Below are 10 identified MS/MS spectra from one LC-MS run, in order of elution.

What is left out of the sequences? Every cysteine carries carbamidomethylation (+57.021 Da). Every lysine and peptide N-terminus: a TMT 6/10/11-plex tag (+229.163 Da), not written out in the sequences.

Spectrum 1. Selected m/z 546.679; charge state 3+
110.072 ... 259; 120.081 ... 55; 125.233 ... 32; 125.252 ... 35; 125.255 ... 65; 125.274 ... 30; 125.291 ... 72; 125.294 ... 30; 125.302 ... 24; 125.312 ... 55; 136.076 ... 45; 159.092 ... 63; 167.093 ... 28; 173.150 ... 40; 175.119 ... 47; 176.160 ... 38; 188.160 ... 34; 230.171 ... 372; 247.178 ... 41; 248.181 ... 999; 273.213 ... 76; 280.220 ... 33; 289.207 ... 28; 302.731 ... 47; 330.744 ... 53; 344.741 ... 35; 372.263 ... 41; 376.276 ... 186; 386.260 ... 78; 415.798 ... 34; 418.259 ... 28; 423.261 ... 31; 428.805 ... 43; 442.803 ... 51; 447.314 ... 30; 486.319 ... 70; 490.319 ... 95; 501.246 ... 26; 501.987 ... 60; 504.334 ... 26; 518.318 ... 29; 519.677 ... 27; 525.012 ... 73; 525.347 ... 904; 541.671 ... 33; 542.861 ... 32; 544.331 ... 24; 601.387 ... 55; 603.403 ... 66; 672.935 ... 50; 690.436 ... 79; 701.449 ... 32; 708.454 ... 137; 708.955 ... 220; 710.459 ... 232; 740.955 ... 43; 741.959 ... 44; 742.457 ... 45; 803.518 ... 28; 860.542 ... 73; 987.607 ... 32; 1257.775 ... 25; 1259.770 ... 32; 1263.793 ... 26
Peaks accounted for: 376.276 y1 +K | 490.319 y2 +N | 603.403 y3 +L | 690.436 y4 +S | 803.518 y5 +L | 344.741 b2++ +KT | 418.259 b3++ +M[+15.9949] | 518.318 b5++ +LS | 987.607 y7-CH4SO | 525.347 p-CH4SO+++ | 230.171 whole tag
Top hit: KTM[+15.9949]LSLNK [0.90]
Mods: oxidation on M3 | Formula: C64[13C]12H135N14[15N]3O19S | Monoisotopic mass: 1637.0154 Da | Protein match: Trifunctional enzyme subunit beta, mitochondrial (HADHB, A0A8C5AKX5)

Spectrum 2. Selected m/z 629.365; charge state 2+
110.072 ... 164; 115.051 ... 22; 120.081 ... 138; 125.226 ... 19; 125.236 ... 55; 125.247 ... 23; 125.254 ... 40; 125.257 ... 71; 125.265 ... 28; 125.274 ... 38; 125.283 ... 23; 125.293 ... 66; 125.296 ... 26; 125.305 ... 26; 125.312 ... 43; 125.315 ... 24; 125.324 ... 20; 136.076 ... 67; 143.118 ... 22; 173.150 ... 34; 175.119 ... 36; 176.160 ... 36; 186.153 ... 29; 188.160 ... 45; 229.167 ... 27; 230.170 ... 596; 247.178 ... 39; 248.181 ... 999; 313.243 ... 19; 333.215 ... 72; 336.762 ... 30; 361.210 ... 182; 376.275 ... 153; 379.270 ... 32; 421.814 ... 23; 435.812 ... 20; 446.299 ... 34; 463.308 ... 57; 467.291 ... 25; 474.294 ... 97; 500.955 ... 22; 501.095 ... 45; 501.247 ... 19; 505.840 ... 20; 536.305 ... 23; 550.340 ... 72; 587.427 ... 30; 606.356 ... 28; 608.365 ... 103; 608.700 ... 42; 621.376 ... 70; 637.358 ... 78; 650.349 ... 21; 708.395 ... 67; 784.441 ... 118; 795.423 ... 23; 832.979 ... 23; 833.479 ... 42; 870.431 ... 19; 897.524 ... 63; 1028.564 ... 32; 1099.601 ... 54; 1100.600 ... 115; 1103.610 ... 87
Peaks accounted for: 376.275 y1 +K | 463.308 y2 +S | 550.340 y3 +S | 621.376 y4 +A | 784.441 y5 +Y | 897.524 y6 +I | 361.210 b1 +M | 474.294 b2 +I | 637.358 b3 +Y | 708.395 b4 +A | 795.423 b5 +S | 333.215 a1 | 446.299 a2 | 136.076 immonium Y | 230.170 whole tag
Top hit: MIYASSK [0.95]; else MLYASSK [0.05]
Leucine and isoleucine cannot be told apart here.
Mods: only the fixed ones | Formula: C51[13C]8H98N10[15N]2O15S | Monoisotopic mass: 1256.7204 Da

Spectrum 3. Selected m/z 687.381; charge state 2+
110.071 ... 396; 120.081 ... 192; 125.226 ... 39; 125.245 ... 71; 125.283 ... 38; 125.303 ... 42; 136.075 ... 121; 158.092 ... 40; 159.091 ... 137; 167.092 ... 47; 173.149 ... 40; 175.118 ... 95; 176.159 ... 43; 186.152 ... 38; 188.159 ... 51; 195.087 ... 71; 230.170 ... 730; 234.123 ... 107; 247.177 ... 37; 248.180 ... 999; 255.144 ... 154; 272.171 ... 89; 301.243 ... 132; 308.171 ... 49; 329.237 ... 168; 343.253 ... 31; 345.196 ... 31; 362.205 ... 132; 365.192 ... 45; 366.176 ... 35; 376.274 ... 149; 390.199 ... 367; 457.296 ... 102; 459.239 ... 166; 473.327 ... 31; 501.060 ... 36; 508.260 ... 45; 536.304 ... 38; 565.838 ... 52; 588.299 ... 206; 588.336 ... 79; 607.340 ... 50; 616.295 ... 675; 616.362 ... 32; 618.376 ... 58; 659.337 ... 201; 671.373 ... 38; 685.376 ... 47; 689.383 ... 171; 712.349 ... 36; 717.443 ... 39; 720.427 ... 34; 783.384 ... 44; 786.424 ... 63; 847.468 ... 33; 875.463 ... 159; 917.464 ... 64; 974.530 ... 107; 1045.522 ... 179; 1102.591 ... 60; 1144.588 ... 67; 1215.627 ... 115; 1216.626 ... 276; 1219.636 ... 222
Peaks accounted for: 175.118 y1 +R | 272.171 y2 +P | 685.376 y5 +WVQ | 786.424 y6 +T | 917.464 y7 +M | 459.239 y7++ | 1045.522 y8 +Q | 329.237 b1 +V | 457.296 b2 +Q | 588.336 b3 +M | 689.383 b4 +T | 875.463 b5 +W | 974.530 b6 +V | 1102.591 b7 +Q | 158.092 y1-NH3 | 255.144 y2-NH3 | 671.373 b4-H2O | 301.243 a1 | 847.468 a5 | 159.091 immonium W | 230.170 whole tag
Top hit: VQMTWVQPR [0.99]
Mods: only the fixed ones | Formula: C59[13C]4H101N16[15N]O15S | Monoisotopic mass: 1372.7488 Da | Protein match: 26S proteasome non-ATPase regulatory subunit 13 (psmd13, A0A8C4Z8B4)

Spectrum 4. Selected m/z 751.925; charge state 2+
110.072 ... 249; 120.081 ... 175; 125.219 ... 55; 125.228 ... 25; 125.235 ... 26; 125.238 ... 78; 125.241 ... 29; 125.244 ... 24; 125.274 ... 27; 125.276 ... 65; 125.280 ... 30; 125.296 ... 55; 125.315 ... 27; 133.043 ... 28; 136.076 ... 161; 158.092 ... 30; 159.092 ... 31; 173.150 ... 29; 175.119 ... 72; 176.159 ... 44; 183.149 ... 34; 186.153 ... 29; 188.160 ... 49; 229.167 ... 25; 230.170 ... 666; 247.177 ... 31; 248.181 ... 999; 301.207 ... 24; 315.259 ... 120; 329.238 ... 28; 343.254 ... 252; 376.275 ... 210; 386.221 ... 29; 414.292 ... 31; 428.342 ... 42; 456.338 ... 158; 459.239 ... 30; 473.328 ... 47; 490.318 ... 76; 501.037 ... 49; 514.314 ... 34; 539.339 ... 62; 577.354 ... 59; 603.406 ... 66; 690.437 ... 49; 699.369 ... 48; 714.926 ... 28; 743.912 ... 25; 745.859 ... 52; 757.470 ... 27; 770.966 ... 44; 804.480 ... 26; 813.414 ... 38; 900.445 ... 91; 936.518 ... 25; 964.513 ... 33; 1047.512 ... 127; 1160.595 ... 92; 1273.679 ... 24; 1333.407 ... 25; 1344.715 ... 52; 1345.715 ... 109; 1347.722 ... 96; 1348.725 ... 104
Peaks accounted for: 376.275 y1 +K | 539.339 y2 +Y | 699.369 y3 +C | 813.414 y4 +N | 900.445 y5 +S | 1047.512 y6 +F | 1160.595 y7 +I | 343.254 b1 +L | 456.338 b2 +I | 603.406 b3 +F | 690.437 b4 +S | 804.480 b5 +N | 964.513 b6 +C | 315.259 a1 | 428.342 a2 | 936.518 a6 | 120.081 immonium F | 133.043 immonium C(cam) | 136.076 immonium Y | 230.170 whole tag
Top hit: LIFSNCYK [0.99]
Mods: only the fixed ones | Formula: C64[13C]8H113N13[15N]2O17S | Monoisotopic mass: 1501.8369 Da | Protein match: Bromodomain-containing protein 3-like (LOC115532096, A0A8C5C2B3)

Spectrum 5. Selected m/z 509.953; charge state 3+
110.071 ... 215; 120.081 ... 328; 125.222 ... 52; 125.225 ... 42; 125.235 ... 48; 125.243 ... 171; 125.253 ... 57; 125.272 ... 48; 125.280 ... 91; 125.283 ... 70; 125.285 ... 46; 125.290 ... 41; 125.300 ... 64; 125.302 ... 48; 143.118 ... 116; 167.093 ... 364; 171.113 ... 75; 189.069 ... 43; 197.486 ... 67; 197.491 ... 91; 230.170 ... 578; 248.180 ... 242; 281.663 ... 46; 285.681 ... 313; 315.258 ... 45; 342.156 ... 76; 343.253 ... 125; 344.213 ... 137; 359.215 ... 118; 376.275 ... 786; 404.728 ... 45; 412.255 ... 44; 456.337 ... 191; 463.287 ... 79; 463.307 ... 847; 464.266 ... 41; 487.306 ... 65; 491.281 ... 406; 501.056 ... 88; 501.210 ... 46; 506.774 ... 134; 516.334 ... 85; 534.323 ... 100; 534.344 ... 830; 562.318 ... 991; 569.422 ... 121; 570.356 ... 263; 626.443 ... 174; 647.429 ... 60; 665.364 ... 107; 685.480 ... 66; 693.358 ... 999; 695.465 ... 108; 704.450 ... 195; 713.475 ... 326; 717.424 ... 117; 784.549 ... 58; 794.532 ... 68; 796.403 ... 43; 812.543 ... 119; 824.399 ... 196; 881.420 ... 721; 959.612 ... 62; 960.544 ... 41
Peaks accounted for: 376.275 y1 +K | 463.307 y2 +S | 534.344 y3 +A | 647.429 y4 +L | 704.450 y5 +G | 344.213 b1 +N | 491.281 b2 +F | 562.318 b3 +A | 693.358 b4 +M | 824.399 b5 +M | 881.420 b6 +G | 516.334 y3-H2O | 463.287 a2 | 534.323 a3 | 665.364 a4 | 796.403 a5 | 143.118 GL-CO internal | 171.113 GL internal | 189.069 MG internal | 120.081 immonium F | 230.170 whole tag
Top hit: NFAMMGLASK [0.99]
Mods: only the fixed ones | Formula: C62[13C]8H116N14[15N]2O17S2 | Monoisotopic mass: 1526.8355 Da | Protein match: E1 ubiquitin-activating enzyme (uba1, A0A8C5C4J7)

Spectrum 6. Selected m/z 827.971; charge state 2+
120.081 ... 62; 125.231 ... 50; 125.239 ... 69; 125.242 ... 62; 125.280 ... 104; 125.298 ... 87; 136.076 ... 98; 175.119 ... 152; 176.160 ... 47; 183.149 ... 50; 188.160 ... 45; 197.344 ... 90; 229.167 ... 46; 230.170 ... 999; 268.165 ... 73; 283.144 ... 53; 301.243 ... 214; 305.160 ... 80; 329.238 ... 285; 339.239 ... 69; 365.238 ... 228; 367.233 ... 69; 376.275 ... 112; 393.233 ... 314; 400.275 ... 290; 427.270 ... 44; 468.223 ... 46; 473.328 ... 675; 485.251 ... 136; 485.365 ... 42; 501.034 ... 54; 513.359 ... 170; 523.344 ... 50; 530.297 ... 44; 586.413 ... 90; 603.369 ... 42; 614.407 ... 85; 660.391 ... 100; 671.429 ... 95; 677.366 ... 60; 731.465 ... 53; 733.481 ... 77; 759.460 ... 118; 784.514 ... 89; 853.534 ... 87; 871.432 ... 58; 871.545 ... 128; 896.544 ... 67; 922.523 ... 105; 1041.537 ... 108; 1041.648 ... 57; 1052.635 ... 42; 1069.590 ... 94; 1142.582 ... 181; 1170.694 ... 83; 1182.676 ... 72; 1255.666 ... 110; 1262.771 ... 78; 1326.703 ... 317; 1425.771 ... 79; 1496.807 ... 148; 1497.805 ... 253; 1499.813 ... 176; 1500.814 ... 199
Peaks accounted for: 175.119 y1 +R | 485.251 y3 +YF | 871.432 y7 | 1041.537 y9 +GL | 1142.582 y10 +T | 1255.666 y11 +L | 1326.703 y12 +A | 329.238 b1 +V | 400.275 b2 +A | 513.359 b3 +L | 614.407 b4 +T | 671.429 b5 +G | 784.514 b6 +L | 871.545 b7 +S | 1041.648 b9 +VA | 1170.694 b10 +E | 305.160 y2-NH3 | 468.223 y3-NH3 | 853.534 b7-H2O | 301.243 a1 | 485.365 a3 | 120.081 immonium F | 136.076 immonium Y | 230.170 whole tag
Top hit: VALTGLSVAEYFR [0.99]
Mods: only the fixed ones | Formula: C74[13C]4H124N17[15N]O21 | Monoisotopic mass: 1653.9293 Da
Probable co-eluting peptide: YPLGVYFLPK, 2+, precursor 828.00. Ions: 376.275 y1 | 473.328 y2 | 586.413 y3 | 603.369 b3 | 660.391 b4 | 733.481 y4 | 759.460 b5 | 896.544 y5 | 922.523 b6 | 1052.635 y7 | 1069.590 b7 | 1182.676 b8 | 1262.771 y9

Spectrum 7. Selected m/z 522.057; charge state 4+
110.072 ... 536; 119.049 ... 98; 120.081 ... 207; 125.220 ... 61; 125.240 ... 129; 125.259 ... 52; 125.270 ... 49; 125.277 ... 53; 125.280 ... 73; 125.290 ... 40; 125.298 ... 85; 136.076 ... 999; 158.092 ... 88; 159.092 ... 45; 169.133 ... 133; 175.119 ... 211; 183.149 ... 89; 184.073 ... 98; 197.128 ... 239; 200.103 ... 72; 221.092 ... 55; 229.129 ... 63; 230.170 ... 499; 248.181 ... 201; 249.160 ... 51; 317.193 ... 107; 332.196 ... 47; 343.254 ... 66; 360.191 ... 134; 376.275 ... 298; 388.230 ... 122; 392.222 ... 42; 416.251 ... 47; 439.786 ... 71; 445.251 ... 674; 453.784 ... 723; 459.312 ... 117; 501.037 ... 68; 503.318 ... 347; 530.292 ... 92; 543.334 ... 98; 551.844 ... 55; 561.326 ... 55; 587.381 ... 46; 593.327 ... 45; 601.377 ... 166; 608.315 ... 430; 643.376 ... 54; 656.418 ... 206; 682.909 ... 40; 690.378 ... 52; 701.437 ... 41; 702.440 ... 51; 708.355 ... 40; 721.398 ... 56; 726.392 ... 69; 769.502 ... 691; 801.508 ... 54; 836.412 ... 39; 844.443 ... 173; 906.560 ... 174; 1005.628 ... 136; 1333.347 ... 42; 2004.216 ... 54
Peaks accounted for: 175.119 y1 +R | 317.193 y3 +AA | 388.230 y4 +A | 445.251 y5 +G | 608.315 y6 +Y | 721.398 y7 +L | 343.254 b1 +L | 543.334 b3 +AE | 656.418 b4 +L | 769.502 b5 +L | 906.560 b6 +H | 453.784 b6++ | 1005.628 b7 +V | 503.318 b7++ | 551.844 b8++ +P | 601.377 b9++ +V | 682.909 b10++ +Y | 158.092 y1-NH3 | 229.129 y2-NH3 | 169.133 VP-CO internal | 197.128 VP internal | 200.103 GAA internal | 221.092 YG internal | 360.191 PVY internal | 110.072 immonium H | 136.076 immonium Y | 230.170 whole tag
Top hit: LAELLHVPVYLYGAAAR [0.99]
Mods: only the fixed ones | Formula: C96[13C]4H158N23[15N]O24 | Monoisotopic mass: 2084.1985 Da | Protein match: Formimidoyltransferase-cyclodeaminase (ftcd, A0A8C5C192)

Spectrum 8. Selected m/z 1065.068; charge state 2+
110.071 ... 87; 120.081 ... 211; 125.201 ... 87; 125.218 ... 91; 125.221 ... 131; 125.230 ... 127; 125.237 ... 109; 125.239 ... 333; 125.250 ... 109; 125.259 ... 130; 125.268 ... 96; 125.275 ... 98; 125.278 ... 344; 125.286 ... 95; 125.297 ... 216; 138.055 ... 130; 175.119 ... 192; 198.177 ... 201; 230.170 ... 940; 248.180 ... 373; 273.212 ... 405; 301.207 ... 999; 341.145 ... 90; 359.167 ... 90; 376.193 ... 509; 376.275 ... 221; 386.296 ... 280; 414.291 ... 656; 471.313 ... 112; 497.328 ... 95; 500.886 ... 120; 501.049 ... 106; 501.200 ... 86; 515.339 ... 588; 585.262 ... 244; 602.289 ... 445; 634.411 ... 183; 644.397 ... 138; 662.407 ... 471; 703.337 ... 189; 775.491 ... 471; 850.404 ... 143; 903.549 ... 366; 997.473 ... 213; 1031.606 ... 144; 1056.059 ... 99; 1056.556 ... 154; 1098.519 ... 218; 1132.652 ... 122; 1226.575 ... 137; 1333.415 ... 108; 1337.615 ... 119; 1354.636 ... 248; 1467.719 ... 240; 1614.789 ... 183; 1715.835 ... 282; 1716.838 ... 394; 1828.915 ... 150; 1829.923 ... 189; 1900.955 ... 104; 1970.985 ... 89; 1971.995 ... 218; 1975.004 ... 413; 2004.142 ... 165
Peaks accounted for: 175.119 y1 +R | 376.193 y4 +GGS | 602.289 y6 +PE | 703.337 y7 +T | 850.404 y8 +F | 997.473 y9 +F | 1098.519 y10 +T | 1226.575 y11 +Q | 1354.636 y12 +Q | 1467.719 y13 +L | 1614.789 y14 +F | 1715.835 y15 +T | 1828.915 y16 +I | 301.207 b1 +A | 414.291 b2 +I | 515.339 b3 +T | 662.407 b4 +F | 775.491 b5 +L | 903.549 b6 +Q | 1031.606 b7 +Q | 1132.652 b8 +T | 359.167 y4-NH3 | 585.262 y6-NH3 | 1337.615 y12-NH3 | 497.328 b3-H2O | 644.397 b4-H2O | 273.212 a1 | 386.296 a2 | 634.411 a4 | 1056.059 p-H2O++ | 1056.556 p-NH3++ | 341.145 PEGG internal | 120.081 immonium F | 230.170 whole tag | 1716.838 y15 iso1 | 1829.923 y16 iso1
Top hit: AITFLQQTFFTPEGGSR [0.99]
Mods: only the fixed ones | Formula: C95[13C]4H150N23[15N]O28 | Monoisotopic mass: 2128.1156 Da

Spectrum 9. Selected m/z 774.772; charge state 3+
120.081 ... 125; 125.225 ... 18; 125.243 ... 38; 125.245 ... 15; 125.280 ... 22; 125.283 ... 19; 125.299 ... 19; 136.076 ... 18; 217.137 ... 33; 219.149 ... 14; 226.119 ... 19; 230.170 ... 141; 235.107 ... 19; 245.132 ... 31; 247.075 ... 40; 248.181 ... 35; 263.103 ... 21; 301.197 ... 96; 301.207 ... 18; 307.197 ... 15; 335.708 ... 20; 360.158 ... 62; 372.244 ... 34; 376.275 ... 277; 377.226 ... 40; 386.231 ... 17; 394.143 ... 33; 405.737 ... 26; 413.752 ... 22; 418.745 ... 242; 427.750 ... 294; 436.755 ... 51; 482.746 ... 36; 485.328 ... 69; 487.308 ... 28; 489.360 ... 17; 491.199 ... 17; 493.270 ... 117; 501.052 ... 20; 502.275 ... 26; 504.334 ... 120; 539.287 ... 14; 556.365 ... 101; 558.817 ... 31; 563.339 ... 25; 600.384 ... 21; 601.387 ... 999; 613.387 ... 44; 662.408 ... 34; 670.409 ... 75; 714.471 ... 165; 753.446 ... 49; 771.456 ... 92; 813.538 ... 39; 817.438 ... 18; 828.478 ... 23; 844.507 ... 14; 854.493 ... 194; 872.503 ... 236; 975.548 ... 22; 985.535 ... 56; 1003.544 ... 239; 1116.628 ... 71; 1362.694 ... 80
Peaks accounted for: 376.275 y1 +K | 504.334 y2 +Q | 601.387 y3 +P | 301.197 y3++ | 714.471 y4 +I | 813.538 y5 +V | 301.207 b1 +A | 372.244 b2 +A | 485.328 b3 +L | 556.365 b4 +A | 613.387 b5 +G | 670.409 b6 +G | 771.456 b7 +T | 872.503 b8 +T | 1003.544 b9 +M | 1116.628 b10 +I | 1362.694 b12 +MD | 487.308 y2-NH3 | 753.446 b7-H2O | 854.493 b8-H2O | 985.535 b9-H2O | 844.507 a8 | 975.548 a9 | 217.137 MI-CO internal | 226.119 PQ internal | 235.107 DF-CO internal | 245.132 MI internal | 247.075 MD internal | 263.103 DF internal | 360.158 IMD internal | 394.143 MDF internal | 491.199 MIMD internal | 120.081 immonium F | 230.170 whole tag
Top hit: AALAGGTTMIMDFVIPQK [0.99]
Mods: only the fixed ones | Formula: C99[13C]8H178N22[15N]2O28S2 | Monoisotopic mass: 2321.2893 Da | Protein match: Dihydropyrimidinase (DPYS, A0A8C5CPM1)

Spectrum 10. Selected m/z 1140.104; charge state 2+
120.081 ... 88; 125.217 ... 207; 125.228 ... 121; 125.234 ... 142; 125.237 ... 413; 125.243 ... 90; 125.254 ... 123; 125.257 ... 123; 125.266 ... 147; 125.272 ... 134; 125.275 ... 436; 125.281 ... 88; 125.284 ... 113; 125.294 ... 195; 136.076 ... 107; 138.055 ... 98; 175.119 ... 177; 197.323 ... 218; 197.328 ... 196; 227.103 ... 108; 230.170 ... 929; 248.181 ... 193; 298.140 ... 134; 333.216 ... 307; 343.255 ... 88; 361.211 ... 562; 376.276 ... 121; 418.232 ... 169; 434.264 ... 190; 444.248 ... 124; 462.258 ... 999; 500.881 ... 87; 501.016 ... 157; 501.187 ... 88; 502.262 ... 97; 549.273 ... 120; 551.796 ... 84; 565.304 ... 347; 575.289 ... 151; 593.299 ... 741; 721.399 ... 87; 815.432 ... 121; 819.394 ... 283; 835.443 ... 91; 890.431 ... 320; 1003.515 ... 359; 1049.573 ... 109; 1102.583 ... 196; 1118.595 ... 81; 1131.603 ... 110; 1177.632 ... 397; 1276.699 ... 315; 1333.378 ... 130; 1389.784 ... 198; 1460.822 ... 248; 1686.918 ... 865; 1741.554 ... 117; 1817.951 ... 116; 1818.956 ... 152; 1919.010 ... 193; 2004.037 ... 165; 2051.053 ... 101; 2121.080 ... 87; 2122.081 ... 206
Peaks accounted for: 175.119 y1 +R | 721.399 y7 | 835.443 y8 +N | 1049.573 y10 +TI | 1177.632 y12 +GA | 1276.699 y13 +V | 1389.784 y14 +L | 1460.822 y15 +A | 1686.918 y17 +PE | 1817.951 y18 +M | 1919.010 y19 +T | 361.211 b1 +M | 462.258 b2 +T | 593.299 b3 +M | 819.394 b5 +PE | 890.431 b6 +A | 1003.515 b7 +L | 1102.583 b8 +V | 444.248 b2-H2O | 575.289 b3-H2O | 333.216 a1 | 434.264 a2 | 565.304 a3 | 1131.603 p-NH3++ | 227.103 PE internal | 298.140 PEA internal | 136.076 immonium Y | 230.170 whole tag | 1818.956 y18 iso1
Top hit: MTMPEALVGATINAAYALGR [0.99]
Mods: only the fixed ones | Formula: C97[13C]4H168N25[15N]O29S2 | Monoisotopic mass: 2278.2016 Da | Protein match: imidazolonepropionase (AMDHD1, A0A8C5BJS9)

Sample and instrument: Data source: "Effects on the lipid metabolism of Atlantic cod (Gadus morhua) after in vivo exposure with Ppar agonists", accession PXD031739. This sample is of Gadus morhua origin. Juvenile male Atlantic cod were injected with the Ppar agonists WY-14,643 or GW501516 at low and high dose, or with solvent control. Liver proteomics with TMT 10-plex labelling was used to study effects on lipid metabolism. Recorded for this sample: material: liver. Digested with trypsin. Mass spectrometer: Q Exactive. Fragmentation method: HCD.